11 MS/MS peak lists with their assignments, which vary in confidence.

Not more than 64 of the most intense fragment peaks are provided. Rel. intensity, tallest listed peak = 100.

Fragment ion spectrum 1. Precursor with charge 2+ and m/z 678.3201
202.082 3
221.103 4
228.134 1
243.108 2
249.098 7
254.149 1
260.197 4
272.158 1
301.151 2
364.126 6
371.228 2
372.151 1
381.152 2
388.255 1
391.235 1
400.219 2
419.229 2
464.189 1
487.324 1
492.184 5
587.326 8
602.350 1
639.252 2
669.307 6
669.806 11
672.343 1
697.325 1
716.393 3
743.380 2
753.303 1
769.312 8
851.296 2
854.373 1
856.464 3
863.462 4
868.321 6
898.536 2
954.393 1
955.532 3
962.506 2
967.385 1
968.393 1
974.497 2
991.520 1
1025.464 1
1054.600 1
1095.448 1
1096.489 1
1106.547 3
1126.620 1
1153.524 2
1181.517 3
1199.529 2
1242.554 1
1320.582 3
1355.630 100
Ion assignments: none
Best hit: not identified

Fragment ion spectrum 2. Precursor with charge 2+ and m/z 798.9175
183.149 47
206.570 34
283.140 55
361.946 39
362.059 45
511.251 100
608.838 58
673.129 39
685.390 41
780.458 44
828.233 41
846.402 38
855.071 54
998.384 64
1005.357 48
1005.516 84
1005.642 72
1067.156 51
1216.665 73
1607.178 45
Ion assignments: none
Best hit: not identified

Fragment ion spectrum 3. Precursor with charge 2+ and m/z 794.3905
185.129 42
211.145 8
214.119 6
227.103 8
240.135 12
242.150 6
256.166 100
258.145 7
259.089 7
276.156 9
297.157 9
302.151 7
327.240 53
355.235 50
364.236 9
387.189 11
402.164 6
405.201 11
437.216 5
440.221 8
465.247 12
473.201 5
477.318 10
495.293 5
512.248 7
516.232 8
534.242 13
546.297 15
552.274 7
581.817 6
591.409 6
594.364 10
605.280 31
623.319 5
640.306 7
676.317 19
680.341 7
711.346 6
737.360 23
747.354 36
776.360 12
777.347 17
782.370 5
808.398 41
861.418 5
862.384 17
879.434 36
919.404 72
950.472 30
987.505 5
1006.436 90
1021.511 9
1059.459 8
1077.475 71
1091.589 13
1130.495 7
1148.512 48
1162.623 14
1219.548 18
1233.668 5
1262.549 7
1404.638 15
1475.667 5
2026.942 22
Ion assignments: none
Best hit: none found

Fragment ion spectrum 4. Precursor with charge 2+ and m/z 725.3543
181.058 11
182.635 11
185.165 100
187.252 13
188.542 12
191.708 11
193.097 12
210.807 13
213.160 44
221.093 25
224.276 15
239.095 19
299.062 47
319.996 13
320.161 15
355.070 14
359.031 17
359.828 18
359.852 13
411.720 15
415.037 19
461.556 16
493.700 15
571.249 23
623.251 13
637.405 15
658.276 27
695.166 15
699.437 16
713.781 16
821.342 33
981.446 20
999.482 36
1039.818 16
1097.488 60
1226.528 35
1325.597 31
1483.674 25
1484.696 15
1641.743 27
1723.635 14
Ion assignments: none
Best hit: no confident match

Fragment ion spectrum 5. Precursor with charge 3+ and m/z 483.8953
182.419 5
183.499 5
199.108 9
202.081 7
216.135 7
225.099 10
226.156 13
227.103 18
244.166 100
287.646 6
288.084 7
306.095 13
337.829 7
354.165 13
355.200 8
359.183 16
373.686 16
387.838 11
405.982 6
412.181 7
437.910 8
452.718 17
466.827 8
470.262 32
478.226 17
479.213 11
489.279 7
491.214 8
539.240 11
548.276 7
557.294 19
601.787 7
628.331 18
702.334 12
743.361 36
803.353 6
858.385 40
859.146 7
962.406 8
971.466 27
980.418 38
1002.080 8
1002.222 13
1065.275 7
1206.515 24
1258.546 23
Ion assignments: none
Best hit: no reliable match

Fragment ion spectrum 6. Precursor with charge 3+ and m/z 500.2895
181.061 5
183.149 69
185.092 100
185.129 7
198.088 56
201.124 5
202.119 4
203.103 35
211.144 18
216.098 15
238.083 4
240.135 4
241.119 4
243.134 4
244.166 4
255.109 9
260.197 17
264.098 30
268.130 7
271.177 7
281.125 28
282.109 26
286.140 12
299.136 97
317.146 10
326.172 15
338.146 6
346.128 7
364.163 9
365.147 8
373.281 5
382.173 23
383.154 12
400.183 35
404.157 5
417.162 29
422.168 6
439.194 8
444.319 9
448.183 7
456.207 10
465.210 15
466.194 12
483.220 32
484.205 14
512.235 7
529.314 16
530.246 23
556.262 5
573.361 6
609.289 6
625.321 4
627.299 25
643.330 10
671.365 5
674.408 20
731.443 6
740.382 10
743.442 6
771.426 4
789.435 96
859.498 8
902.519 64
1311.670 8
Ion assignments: none
Best hit: not identified

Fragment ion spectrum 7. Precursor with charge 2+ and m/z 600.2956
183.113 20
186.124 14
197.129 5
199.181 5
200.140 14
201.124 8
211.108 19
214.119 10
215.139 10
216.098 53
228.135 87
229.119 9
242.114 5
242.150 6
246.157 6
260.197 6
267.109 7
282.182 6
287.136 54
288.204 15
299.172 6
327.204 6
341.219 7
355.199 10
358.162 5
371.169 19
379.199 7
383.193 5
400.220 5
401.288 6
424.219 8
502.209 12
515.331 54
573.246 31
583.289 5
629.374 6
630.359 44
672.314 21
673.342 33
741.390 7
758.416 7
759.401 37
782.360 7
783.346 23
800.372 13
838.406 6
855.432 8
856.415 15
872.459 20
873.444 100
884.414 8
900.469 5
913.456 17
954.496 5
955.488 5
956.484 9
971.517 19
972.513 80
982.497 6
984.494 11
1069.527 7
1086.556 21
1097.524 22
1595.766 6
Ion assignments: none
Best hit: unknown

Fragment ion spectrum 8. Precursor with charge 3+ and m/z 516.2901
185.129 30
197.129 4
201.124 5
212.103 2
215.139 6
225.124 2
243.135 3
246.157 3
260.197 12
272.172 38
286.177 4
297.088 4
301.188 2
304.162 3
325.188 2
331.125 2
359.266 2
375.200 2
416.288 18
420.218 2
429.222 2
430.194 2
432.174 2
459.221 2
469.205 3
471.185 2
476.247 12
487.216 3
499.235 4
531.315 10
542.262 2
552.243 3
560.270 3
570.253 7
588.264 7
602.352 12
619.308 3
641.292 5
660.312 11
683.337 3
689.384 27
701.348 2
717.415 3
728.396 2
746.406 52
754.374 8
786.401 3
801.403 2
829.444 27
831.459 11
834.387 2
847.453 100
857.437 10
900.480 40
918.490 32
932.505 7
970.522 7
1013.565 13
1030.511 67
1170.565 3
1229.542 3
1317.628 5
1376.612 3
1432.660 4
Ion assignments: none
Best hit: unknown

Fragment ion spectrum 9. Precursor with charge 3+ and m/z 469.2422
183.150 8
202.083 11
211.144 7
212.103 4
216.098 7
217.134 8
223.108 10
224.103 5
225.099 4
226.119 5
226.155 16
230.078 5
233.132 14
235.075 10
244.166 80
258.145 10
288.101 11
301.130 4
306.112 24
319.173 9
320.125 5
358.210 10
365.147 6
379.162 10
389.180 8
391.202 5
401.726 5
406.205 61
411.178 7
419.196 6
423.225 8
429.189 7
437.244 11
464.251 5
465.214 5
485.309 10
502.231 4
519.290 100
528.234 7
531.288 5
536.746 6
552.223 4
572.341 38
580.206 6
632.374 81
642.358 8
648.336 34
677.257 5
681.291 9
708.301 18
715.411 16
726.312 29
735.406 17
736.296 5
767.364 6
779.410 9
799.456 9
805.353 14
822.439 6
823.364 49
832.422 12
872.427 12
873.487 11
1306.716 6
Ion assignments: none
Best hit: no peptide assigned

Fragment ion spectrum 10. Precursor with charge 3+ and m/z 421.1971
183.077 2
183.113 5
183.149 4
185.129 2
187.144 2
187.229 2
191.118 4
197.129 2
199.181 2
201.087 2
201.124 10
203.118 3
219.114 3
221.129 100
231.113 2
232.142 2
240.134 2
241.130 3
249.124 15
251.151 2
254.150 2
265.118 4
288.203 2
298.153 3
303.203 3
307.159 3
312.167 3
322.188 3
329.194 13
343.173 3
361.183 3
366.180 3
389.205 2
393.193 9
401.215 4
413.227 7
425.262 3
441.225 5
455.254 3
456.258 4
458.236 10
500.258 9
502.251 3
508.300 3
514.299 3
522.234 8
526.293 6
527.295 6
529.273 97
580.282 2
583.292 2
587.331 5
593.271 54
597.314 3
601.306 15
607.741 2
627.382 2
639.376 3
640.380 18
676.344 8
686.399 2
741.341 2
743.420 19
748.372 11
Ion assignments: none
Best hit: no peptide assigned

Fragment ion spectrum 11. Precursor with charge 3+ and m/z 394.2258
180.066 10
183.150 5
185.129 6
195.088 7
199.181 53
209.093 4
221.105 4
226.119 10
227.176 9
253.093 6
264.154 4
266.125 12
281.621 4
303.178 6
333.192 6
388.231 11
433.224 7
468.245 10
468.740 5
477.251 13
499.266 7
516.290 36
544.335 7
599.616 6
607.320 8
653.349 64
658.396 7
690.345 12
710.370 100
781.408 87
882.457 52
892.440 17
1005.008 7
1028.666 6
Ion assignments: none
Best hit: unassigned

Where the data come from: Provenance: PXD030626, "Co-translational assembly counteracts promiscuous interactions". Sampled organism(s): Saccharomyces cerevisiae. The peptides result from digestion with trypsin. Instrument: Orbitrap Fusion Lumos. Peaks come from MaxQuant's processed lists, in which most multiply charged fragments are given as 1+.